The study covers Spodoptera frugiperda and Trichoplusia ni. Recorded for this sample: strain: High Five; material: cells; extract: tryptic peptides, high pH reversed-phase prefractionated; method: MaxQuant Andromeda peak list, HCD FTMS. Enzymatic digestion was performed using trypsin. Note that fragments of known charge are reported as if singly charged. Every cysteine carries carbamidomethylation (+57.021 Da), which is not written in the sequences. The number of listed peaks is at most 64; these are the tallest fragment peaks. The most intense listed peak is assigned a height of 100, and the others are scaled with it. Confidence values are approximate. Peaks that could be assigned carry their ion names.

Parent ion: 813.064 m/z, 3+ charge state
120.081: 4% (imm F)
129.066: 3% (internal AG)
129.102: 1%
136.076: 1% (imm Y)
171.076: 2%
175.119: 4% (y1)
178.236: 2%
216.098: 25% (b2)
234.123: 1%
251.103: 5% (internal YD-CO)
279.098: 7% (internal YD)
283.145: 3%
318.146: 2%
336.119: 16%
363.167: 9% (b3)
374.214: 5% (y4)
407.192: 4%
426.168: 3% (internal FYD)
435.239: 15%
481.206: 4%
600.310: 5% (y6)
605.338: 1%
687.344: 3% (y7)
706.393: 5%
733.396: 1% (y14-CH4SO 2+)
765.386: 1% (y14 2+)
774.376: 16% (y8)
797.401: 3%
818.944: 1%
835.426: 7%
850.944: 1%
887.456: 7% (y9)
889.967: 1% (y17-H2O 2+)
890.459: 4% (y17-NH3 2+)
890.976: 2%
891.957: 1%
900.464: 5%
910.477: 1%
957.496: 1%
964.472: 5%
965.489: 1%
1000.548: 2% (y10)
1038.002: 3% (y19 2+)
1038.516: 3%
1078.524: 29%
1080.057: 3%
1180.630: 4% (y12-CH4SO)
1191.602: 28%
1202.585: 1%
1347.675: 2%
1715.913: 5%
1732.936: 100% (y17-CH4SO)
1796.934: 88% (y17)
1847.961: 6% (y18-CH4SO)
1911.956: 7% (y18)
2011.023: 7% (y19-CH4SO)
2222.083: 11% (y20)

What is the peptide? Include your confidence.
TNFYDPGLREPM[Oxidation]IISSPEAGAR
Probability: 0.99
Other contenders: -

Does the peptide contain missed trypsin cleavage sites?
n = 1; after R9.

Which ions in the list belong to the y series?
y1, y4, y6, y7, y8, y9, y10, y14, y17, y18, y19 and y20.